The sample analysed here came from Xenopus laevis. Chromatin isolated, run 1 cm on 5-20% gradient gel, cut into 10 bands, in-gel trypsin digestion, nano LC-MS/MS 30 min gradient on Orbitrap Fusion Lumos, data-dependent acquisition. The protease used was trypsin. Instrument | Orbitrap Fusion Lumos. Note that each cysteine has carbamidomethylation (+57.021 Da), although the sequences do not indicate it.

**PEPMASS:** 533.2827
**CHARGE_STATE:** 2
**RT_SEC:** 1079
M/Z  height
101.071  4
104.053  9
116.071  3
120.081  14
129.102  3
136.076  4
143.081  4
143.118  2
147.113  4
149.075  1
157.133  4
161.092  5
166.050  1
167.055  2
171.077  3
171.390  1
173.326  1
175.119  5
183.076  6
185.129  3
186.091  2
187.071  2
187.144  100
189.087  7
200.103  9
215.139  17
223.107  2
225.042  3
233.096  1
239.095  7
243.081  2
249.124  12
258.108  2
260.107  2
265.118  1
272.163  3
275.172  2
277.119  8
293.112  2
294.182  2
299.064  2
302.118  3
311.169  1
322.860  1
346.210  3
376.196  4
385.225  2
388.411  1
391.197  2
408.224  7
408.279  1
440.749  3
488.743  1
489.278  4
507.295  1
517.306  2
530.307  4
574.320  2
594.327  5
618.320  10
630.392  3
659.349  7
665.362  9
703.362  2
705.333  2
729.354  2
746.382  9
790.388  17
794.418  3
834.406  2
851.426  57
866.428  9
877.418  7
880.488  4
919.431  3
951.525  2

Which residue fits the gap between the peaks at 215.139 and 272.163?
The difference is 57.024, which corresponds to glycine (G), residue mass 57.021.

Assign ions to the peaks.
147.113 → y1
294.182 → y2
408.224 → y3
507.295 → y4
594.327 → y5
665.362 → y6
794.418 → y7
851.426 → y8
215.139 → b2
272.163 → b3
129.102 → y1-H2O
391.197 → y3-NH3
834.406 → y8-NH3
187.144 → a2
187.071 → GE internal
258.108 → GEA internal
120.081 → immonium F

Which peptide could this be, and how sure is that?
TIGEASVNFK [near certain, 99%]
Probably co-isolated: STMQELNSR/2 at m/z 533.25, with y1 175.119, b2 189.087, y3 376.196, y4 489.278, y5 618.320, y6 746.382, y7 877.418